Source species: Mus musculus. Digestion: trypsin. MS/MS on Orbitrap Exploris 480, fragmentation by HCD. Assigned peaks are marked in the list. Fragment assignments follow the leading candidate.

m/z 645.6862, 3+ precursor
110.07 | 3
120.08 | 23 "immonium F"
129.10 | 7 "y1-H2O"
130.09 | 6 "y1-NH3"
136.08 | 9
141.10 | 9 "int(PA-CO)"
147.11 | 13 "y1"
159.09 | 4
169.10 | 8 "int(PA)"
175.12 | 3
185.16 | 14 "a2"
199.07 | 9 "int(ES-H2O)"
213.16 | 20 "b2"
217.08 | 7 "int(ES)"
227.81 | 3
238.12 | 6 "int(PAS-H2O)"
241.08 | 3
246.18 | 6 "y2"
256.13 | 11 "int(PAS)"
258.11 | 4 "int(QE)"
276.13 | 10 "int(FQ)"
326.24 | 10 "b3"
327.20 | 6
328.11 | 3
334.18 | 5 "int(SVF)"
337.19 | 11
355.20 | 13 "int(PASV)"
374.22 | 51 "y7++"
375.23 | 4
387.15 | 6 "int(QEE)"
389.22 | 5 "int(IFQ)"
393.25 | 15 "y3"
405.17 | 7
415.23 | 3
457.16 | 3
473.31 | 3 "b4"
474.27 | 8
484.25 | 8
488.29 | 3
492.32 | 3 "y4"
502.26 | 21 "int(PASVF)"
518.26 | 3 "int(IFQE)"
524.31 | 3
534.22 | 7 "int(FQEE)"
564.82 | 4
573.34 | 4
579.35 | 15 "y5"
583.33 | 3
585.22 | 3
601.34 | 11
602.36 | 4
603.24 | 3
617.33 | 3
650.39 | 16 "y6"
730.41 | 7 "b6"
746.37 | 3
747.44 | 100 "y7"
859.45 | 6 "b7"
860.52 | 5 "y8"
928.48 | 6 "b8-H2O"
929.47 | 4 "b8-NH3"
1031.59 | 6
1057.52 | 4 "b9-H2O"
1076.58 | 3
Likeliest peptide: VLIFQEESEIPASVFVK (secure, 99%)
Modified residues: none; Formula: C91H143N19O27; Theoretical neutral mass: 1934.0401 Da; Precursor error: -1.7 ppm; Intensity explained: 78%; Bonds covered: 13 of 16; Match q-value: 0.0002; Protein's organism: Mus musculus; Neutral mass: 1934.037 Da